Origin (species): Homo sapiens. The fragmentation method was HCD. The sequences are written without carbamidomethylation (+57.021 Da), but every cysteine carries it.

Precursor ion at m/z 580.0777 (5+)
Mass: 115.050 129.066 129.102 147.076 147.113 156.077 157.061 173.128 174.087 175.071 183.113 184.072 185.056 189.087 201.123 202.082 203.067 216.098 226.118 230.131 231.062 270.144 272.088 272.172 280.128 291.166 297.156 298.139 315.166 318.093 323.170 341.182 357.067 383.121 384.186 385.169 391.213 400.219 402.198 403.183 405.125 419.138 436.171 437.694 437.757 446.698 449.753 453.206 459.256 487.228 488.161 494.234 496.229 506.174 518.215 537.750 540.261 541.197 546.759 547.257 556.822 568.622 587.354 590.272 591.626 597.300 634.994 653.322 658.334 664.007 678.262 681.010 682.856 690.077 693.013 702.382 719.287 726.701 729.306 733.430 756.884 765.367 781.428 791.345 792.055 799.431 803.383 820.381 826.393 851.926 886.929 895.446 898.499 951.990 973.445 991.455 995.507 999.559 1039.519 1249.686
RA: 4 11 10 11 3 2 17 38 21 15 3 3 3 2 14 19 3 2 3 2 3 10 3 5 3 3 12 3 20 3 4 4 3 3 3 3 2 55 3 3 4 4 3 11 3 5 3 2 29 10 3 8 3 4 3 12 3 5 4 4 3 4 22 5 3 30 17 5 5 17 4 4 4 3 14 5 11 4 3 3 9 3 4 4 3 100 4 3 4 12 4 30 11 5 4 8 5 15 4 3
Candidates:
- NSLSSDDTSSLSSNHDHLTVPDKPAGSK [99%]
Formula: C118H190N36O49
Explained intensity: 77%
Cleavages seen: 21 of 27
Measured neutral mass: 2895.352 Da
Residues the ladder does not order: N1-S2, S13-H15, P24-A25, G26-S27
Annotated peaks: AG internal = 129.066, y1-H2O = 129.102, SS-CO internal = 147.076, y1 = 147.113, SS-H2O internal = 157.061, SL-CO internal = 173.128, a2 = 174.087, SS internal = 175.071, SL-H2O internal = 183.113, b2-H2O = 184.072, b2-NH3 = 185.056, TS internal = 189.087, SL internal = 201.123, b2 = 202.082, SD internal = 203.067, AGS internal = 216.098, PAG internal = 226.118, y5 2+ = 230.131, DD internal = 231.062, y3 = 291.166, b3-H2O = 297.156, b3-NH3 = 298.139, b3 = 315.166, SDD internal = 318.093, PDK internal = 341.182, b4-H2O = 384.186, b4-NH3 = 385.169, y8-H2O 2+ = 391.213, y8 2+ = 400.219, b4 = 402.198, LSSD internal = 403.183, SSDD internal = 405.125, SDDT internal = 419.138, y9 2+ = 449.753, y5 = 459.256, y11 2+ = 556.822, y6 = 587.354, y17 3+ = 597.300, y18 3+ = 634.994, y19 3+ = 664.007, y13 2+ = 682.856, y20 3+ = 693.013, y7 = 702.382, b7 = 719.287, y21 3+ = 726.701, y8-H2O = 781.428, y8 = 799.431, y23 3+ = 803.383, y16 2+ = 851.926, y17-NH3 2+ = 886.929, y17 2+ = 895.446, y9 = 898.499, y18 2+ = 951.990, y19 2+ = 995.507, y10 = 999.559, y12 = 1249.686